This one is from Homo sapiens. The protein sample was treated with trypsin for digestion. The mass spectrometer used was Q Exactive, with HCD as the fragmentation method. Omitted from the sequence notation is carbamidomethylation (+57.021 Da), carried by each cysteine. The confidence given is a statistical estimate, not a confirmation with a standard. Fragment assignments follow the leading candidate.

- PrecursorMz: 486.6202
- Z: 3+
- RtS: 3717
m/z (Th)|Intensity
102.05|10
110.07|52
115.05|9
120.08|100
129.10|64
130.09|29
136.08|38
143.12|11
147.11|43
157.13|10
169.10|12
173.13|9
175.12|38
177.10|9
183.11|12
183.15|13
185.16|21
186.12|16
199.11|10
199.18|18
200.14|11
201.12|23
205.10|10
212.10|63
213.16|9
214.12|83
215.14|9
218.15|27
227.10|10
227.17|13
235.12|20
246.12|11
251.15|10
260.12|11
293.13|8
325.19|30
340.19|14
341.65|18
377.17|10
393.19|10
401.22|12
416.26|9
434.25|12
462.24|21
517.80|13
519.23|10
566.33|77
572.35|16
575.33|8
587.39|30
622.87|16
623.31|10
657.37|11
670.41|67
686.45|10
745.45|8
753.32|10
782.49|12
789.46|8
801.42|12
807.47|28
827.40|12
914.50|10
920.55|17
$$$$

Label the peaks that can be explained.
147.11 y1 +K, 218.15 y2 +A, 670.41 y6, 807.47 y7 +H, 920.55 y8 +I, 517.80 y9^2 +N, 566.33 y10^2 +P, 622.87 y11^2 +L, 115.05 b2 +GG, 214.12 b3 +V, 129.10 y1-H2O, 130.09 y1-NH3, 200.14 y2-H2O, 201.12 y2-NH3, 789.46 y7-H2O, 186.12 a3, 325.19 int. LPN, 340.19 int. PEL, 462.24 int. PNIH, 102.05 E immonium, 110.07 H immonium

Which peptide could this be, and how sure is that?
GGVLPNIHPELLAK
P(correct): 0.99
Alternative assignments: nothing close

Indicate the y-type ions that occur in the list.
y1, y2, y6, y7, y8, y9, y10 and y11.

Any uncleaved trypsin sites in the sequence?
No.

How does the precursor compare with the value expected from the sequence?
That is an error of -1.0 ppm, since the calculated m/z is 486.6207.